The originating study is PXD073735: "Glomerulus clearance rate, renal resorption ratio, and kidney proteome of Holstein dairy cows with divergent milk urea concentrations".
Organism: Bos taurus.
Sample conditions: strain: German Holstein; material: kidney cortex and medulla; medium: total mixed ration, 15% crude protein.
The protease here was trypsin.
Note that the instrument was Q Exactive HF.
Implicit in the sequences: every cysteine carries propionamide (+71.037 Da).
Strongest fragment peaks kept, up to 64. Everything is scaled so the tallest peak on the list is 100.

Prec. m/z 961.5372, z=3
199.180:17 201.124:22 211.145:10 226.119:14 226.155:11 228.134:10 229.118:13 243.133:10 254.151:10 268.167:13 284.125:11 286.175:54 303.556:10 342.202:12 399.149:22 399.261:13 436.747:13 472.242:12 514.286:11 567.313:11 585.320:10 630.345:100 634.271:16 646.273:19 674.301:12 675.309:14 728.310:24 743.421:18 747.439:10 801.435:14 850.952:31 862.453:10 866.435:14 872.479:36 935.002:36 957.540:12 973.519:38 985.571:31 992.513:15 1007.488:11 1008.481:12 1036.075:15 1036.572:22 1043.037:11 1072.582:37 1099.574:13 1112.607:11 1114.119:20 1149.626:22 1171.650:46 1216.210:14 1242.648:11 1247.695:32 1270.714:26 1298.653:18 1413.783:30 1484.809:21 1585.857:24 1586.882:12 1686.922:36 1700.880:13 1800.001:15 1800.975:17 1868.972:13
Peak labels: y5 630.35, y6 +I 743.42, y7 +E 872.48, y7²⁺ 436.75, y8 +T 973.52, y9 +V 1072.58, y10 +V 1171.65, y11 +V 1270.71, y12 +E(me) 1413.78, y13 +A 1484.81, y14 +T 1585.86, y15 +T 1686.92, y16 +L 1800.00, y19²⁺ +ASL 1036.08, y21²⁺ +GV 1114.12, y22²⁺ +A 1149.63, b3 +TAL 286.18, b4 +L 399.26, b5 +D 514.29, b6 +A 585.32, b3-H2O 268.17, b6-H2O 567.31, SL internal 201.12, IP internal 211.15, PK internal 226.16, AGV internal 228.13, LD internal 229.12, E(me)V internal 243.13, LLD internal 342.20, y19²⁺ M+1 1036.57
Possible identities:
1. TALLDAAGVASLLTTAE(me)VVVTEIPKEEK [90%]
Modified residues: methylation on E17
Chemical formula: C128H220N30O44
Calculated mass: 2881.5900 Da
Mass error: -0.1 ppm
Bond coverage: 18 of 27
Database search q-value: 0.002
From protein: 60 kDa heat shock protein, mitochondrial (HSPD1, P31081)
Protein's organism: Bos taurus
Neutral mass: 2881.590 Da
Order not fixed by the main ion series: T1-L3, G8-V9, A10-L12, P24-K28